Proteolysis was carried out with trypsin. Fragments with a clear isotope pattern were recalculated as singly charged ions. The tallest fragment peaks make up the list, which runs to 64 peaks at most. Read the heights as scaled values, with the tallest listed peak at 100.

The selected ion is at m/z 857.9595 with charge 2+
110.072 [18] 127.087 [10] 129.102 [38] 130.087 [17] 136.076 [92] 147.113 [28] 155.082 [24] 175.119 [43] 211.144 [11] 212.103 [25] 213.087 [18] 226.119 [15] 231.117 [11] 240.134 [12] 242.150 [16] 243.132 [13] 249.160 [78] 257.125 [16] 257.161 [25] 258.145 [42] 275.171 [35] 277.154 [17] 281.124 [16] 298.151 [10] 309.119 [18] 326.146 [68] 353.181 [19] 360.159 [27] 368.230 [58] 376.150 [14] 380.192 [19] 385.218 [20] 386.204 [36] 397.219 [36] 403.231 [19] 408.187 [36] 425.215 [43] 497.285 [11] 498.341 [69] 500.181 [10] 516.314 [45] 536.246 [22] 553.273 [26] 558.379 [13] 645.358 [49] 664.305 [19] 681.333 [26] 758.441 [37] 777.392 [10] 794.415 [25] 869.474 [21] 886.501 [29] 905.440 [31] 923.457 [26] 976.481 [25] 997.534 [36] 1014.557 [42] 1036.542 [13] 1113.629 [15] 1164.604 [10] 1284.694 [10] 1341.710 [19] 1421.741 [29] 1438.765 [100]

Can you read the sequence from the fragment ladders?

Precursor m/z = 857.9595, charge = 2+, neutral mass = 1713.904 Da.

The y series is read from the C-terminus and starts from water plus a proton (19.018):
y1 147.113: +128.095 = K
y2 275.171: +128.058 = Q
y3 403.231: +128.060 = Q
y4 516.314: +113.083 = L/I
y5 645.358: +129.044 = E
y6 758.441: +113.083 = L/I
y7 886.501: +128.060 = Q
y8 1014.557: +128.056 = Q
y9 1113.629: +99.072 = V
y11 1284.694: +171.065 = a gap that may be G + N (this step gives no order)
y12 1341.710: +57.016 = G
y13 1438.765: +97.055 = P
Spacing between the final y ion and MH+: 276.15 = a gap that may be L/I + Y (this step gives no order)

So far the sequence reads [276.15]PG[171.065]VQQLELQQK, with masses in place of the unread parts. L is written for L/I.

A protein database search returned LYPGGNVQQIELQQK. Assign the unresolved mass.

- LY: calculated 276.147, observed 276.15
- GN: calculated 171.064, observed 171.065
Its calculated mass is 1713.905 Da, and the precursor gives 1713.904.

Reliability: 99%
Interpreted peaks:
y13+ 1438.765
imm Y 136.076
a2+ 249.160
PGGN internal 326.146
y5+ 645.358
y4+ 516.314
PGGNV internal 425.215
y2-NH3+ 258.145
y8+ 1014.557
y1-H2O+ 129.102
y6+ 758.441
y8-NH3+ 997.534
y3-NH3+ 386.204
y2+ 275.171
y7+ 886.501
y13-NH3+ 1421.741
y1+ 147.113
PGGNVQ internal 553.273
PGG internal 212.103
y2-H2O+ 257.161
PG internal 155.082
y7-NH3+ 869.474
y3-H2O+ 385.218
y12+ 1341.710
y3+ 403.231
y1-NH3+ 130.087
b2+ 277.154
QI internal 242.150
QQ internal 257.125
y9+ 1113.629
IE internal 243.132
y11+ 1284.694
PG-CO internal 127.087